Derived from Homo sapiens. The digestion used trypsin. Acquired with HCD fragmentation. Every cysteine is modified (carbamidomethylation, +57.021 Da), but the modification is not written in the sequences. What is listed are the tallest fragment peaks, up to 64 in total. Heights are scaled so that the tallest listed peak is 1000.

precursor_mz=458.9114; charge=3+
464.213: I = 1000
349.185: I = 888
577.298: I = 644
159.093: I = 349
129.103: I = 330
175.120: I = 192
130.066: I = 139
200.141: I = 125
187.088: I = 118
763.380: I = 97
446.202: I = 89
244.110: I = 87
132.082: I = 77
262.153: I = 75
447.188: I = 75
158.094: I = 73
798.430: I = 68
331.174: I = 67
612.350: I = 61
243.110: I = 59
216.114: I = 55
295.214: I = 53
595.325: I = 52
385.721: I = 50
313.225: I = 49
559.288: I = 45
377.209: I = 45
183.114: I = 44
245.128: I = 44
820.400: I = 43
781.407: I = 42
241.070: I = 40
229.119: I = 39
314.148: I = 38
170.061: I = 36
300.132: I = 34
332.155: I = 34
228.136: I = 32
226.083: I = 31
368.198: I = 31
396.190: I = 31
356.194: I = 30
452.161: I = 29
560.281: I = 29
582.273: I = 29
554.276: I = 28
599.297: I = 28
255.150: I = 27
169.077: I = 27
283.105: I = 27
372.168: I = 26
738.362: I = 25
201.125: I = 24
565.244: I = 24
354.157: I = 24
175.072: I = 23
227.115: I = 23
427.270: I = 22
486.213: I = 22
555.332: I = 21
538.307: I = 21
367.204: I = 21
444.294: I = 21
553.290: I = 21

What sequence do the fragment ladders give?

Precursor m/z 458.9114, charge 3+, neutral mass 1373.712 Da.

y ladder (C-terminus first), start = water + proton (19.018):
y1 175.120: +156.102 = R
y2 262.153: +87.033 = S
y3 349.185: +87.032 = S
y4 464.213: +115.028 = D
y5 577.298: +113.085 = L/I
y6 763.380: +186.082 = W
y7 820.400: +57.020 = G
The whole peptide (MH+) lies 554.32 above the last y ion, matching residues left unassigned

b series from the N-terminal end, starting value H+ (1.007):
b2 200.141: +199.134 = a gap that may be A + K (this step gives no order)
b3 313.225: +113.084 = L/I
b4 427.270: +114.045 = N
b5 555.332: +128.062 = Q
b6 612.350: +57.018 = G
b7 798.430: +186.080 = W

So far the sequence reads <199.134>LNQGWLDSSR, with masses in place of the unread parts. I and L are not distinguished.

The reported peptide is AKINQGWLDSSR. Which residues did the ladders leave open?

The gap of 199.134 is AK, calculated 199.132.
Peptide mass: 1373.705 Da (calculated).

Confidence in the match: 99%
Fragment matches:
y4+ 464.213
y3+ 349.185
y5+ 577.298
imm. W 159.093
y1+ 175.120
b2+ 200.141
y6+ 763.380
y4-H2O+ 446.202
GW internal 244.110
y2+ 262.153
y4-NH3+ 447.188
y1-NH3+ 158.094
b7+ 798.430
y3-H2O+ 331.174
b6+ 612.350
NQ internal 243.110
GW-CO internal 216.114
b3-H2O+ 295.214
b6-NH3+ 595.325
b3+ 313.225
y5-H2O+ 559.288
b2-NH3+ 183.114
y2-NH3+ 245.128
y7+ 820.400
b7-NH3+ 781.407
LD internal 229.119
NQG internal 300.132
y3-NH3+ 332.155
IN internal 228.136
INQ internal 356.194
QGW internal 372.168
LD-CO internal 201.125
SS internal 175.072
b4+ 427.270
NQGW internal 486.213
b5+ 555.332